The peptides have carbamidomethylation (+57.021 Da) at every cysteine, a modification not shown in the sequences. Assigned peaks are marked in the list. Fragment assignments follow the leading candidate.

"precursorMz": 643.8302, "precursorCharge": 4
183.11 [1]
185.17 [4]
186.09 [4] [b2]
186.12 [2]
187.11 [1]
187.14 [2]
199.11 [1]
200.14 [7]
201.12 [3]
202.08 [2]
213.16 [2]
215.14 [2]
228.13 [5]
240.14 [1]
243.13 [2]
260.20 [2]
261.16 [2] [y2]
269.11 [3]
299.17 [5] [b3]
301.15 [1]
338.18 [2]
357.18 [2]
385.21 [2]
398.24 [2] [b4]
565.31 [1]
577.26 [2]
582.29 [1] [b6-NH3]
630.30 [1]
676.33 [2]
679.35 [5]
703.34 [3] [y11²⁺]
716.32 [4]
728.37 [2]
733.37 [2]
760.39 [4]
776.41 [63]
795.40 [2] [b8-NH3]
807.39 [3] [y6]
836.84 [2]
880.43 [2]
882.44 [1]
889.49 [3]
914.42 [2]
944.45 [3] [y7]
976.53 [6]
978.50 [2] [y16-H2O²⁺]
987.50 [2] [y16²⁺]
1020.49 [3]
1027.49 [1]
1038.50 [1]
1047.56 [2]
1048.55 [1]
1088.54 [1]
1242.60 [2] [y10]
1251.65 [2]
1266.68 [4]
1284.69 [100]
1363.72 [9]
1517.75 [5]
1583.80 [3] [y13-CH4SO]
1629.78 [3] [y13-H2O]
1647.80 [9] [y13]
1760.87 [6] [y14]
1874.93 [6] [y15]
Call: NALVSNVNIELYNALHYHM[Oxidation]VNK
Est. probability: 98%
Elemental formula: C114H178N32O34S; Monoisotopic mass: 2571.2904 Da; Mass error: +0.5 ppm; Matched intensity: 17%; Bond coverage: 12 of 21; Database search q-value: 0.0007; Protein match: Periostin (postnb, A0A0R4IS83); Residues: 151-172; Precursor neutral mass: 2571.292 Da; Order taken from the database: N1-A2, S5-N6, E10-L11, N13-L15, Y17-V20, N21-K22

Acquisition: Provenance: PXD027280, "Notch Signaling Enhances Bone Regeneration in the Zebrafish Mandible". Sample species: Danio rerio. Experimental condition: material: regenerating mandible tissue. The digesting enzyme was trypsin. The peptides were measured on Q Exactive HF. Fragment m/z values are singly charged equivalents where a charge could be assigned, and as recorded otherwise.